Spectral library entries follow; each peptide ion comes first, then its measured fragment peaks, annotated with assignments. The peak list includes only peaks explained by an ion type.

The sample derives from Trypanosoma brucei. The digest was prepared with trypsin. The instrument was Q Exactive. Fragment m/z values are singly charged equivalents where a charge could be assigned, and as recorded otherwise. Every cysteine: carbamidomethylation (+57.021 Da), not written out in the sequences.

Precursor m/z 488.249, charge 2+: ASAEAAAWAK
- 102.055 | 31.3 imm. E
- 129.103 | 80.7 y1-H2O
- 130.087 | 33.8 y1-NH3
- 131.082 | 69.4 a2
- 141.066 | 23.1 b2-H2O
- 147.113 | 61.7 y1
- 159.077 | 58.8 b2
- 159.092 | 47.1 imm. W
- 201.124 | 40.9 y2-NH3
- 212.103 | 39.7 b3-H2O
- 218.150 | 24.4 y2
- 272.124 | 25.3 int AEA
- 329.162 | 11.7 int AAW
- 343.162 | 12.3 int AEAA
- 400.197 | 14.1 int AAAW
- 404.230 | 34.9 y3
- 475.267 | 26.8 y4
- 546.305 | 48.9 y5
- 617.341 | 100.0 y6
- 728.371 | 17.8 y7-H2O
- 746.377 | 67.1 y7
- 817.423 | 45.8 y8
Probability: 99%